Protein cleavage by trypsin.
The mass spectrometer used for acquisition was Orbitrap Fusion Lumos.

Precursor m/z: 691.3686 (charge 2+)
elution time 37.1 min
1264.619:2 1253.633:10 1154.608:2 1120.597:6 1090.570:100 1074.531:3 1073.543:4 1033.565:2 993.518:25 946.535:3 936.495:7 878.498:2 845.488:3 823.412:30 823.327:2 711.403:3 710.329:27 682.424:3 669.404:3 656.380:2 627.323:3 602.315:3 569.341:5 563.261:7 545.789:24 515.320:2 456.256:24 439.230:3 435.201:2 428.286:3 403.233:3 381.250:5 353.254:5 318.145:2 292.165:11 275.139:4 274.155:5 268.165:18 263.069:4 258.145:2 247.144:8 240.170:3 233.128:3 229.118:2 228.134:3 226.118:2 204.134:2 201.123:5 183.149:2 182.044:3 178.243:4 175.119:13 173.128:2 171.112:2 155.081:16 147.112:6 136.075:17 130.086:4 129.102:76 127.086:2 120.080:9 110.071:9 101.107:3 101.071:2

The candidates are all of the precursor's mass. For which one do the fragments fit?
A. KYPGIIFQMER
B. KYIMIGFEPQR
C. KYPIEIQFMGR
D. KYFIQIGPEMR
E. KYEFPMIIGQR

Answer: A, KYPGIIFQMER.

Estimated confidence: confident, 99%
Peak identities: immonium Q 101.071, a1+ 101.107, immonium F 120.080, internal PG-CO 127.086, immonium Y 136.075, internal PG 155.081, internal GI 171.112, y1+ 175.119, internal PGI 268.165, b2-H2O+ 274.155, b2-NH3+ 275.139, b2+ 292.165, internal YPG 318.145, internal PGII 381.250, y3+ 435.201, y9++ 545.789, y4+ 563.261, y10++ 627.323, internal PGIIFQ 656.380, y5+ 710.329, y6+ 823.412, y7+ 936.495, y8+ 993.518, y9-NH3+ 1073.543, y9+ 1090.570, y10+ 1253.633